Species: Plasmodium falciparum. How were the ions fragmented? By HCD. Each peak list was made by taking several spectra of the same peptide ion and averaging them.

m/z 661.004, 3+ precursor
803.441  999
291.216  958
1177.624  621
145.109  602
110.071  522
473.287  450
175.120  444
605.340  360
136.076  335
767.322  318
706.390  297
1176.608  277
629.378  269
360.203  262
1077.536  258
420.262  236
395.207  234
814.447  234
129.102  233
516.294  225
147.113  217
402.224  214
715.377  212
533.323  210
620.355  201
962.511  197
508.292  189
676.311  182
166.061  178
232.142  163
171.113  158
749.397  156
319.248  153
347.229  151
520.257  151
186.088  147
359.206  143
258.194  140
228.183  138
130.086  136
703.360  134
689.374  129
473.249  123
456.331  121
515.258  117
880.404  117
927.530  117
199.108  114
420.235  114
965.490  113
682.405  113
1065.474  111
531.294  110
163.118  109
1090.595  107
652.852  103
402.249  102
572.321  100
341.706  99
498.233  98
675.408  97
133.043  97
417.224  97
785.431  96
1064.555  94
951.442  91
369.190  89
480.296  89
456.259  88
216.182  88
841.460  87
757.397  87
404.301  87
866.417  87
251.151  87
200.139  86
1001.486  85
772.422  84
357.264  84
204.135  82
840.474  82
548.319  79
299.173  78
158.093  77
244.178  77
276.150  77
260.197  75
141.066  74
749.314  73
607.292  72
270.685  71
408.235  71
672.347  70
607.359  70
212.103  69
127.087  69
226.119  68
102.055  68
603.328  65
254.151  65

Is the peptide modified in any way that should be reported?
Yep: an iTRAQ 4-plex tag on the N-terminus, oxidation on M1, carbamidomethylation on C5 and an iTRAQ 4-plex tag on K15.

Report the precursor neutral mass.
It comes to 1979.990 Da, via (m/z − 1.00728) × 3.

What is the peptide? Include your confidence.
[iTRAQ4plex]-M[Oxidation]LDSC[Carbamidomethyl]IANIPTGQEK[iTRAQ4plex]
Assignment confidence: 0.99

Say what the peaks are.
imm(E) at 102.055, imm(C(cam)) at 133.043, tag ion at 145.109, y1 at 291.216, int(IAN) at 299.173, y6^2 at 402.224, y2-H2O at 402.249, y2 at 420.262, b3-CH4SO at 456.259, b3 at 520.257, y3-NH3 at 531.294, y3 at 548.319, y4 at 605.340, b4 at 607.292, y5 at 706.390, b5-H2O at 749.314, b5 at 767.322, y6-H2O at 785.431, y6 at 803.441, b6 at 880.404, b7 at 951.442, b8-CH4SO at 1001.486

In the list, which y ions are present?
y1, y2, y3, y4, y5 and y6.

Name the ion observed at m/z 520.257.
Ion b3 is the peak at m/z 520.257: the first 3 residues (MLD), charge 1+.

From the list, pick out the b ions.
b3, b4, b5, b6 and b7.